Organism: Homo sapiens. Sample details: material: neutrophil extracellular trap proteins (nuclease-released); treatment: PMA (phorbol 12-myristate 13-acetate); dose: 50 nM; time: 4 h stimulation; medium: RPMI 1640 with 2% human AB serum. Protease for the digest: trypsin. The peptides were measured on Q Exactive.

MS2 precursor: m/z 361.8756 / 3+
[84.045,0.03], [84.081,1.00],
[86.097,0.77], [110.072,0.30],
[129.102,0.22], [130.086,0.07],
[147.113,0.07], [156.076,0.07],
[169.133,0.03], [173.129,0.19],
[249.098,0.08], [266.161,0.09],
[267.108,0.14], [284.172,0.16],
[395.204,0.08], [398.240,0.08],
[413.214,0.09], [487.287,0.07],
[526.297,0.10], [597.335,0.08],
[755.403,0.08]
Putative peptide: KSISAALEHK (almost certain)
PTMs: none; Error: -3.2 ppm; Share of listed intensity explained: 92%; Cleavages seen: 6 of 9; Protein match: Apolipoprotein B-100 (APOB, P04114); Measured neutral mass: 1082.605 Da; Order taken from the database: K1-I3, S4-A5
Interpreted peaks:
84.081  Imm-K-NH3
86.097  Imm-L/I
110.072  Imm-H
129.102  y1-H2O
284.172  y2
267.108  internal-EH
526.297  y4
413.214  y3
266.161  y2-H2O
755.403  y7
395.204  y3-H2O
597.335  y5
398.240  b4-H2O
249.098  internal-EH-H2O
487.287  b5
147.113  y1
130.086  y1-NH3
84.045  Imm-E-H2O